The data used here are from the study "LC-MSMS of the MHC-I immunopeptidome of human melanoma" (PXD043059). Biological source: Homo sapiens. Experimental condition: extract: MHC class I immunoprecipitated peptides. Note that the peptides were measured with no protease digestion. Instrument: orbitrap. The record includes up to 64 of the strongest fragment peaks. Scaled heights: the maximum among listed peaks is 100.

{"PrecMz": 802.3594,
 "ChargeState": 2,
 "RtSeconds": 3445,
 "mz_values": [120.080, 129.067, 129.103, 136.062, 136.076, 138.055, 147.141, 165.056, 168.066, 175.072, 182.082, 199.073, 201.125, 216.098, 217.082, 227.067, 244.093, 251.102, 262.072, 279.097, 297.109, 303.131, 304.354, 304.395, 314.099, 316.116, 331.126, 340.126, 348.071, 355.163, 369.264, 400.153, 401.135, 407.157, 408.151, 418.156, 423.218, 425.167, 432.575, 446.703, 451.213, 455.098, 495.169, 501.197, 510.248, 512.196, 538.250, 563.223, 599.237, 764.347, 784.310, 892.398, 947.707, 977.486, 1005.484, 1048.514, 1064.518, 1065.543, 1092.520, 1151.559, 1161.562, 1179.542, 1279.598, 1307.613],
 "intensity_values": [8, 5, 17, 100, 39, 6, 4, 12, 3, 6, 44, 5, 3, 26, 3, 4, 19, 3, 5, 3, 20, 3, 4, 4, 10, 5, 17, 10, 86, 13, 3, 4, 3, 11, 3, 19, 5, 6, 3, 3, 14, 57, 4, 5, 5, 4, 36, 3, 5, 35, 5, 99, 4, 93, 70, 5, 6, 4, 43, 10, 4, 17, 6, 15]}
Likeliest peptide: RYMSPEQISSQDY
P(correct): 0.99
Chemical formula: C68H102N18O25S
Calculated mass: 1602.6984 Da
Precursor mass error: +3.6 ppm
Explained intensity: 63%
Protein match: Interferon-induced, double-stranded RNA-activated protein kinase (EIF2AK2, P19525)
Position in protein: 453-465
Organism: Homo sapiens
Measured neutral mass: 1602.704 Da
Residues the ladder does not order: R1-M3, P5-E6
Peak labels: b7 = 892.398; a8 = 977.486; b8 = 1005.484; y1 = 182.082; b9 = 1092.520; immonium Y = 136.076; b4 = 538.250; b6 = 764.347; int SQ = 216.098; y2 = 297.109; int QD = 244.093; int SSQD = 418.156; b10 = 1179.542; int SQD = 331.126; b11 = 1307.613; b3 = 451.213; int PEQ = 355.163; y3-18 = 407.157; a10 = 1151.559; a9 = 1064.518; int SS = 175.072; y3 = 425.167; a3 = 423.218; y5 = 599.237; a4 = 510.248; y4-17 = 495.169; y4 = 512.196; y2-18 = 279.097; b7^2+ = 446.703; int SSQ = 303.131; int IS = 201.125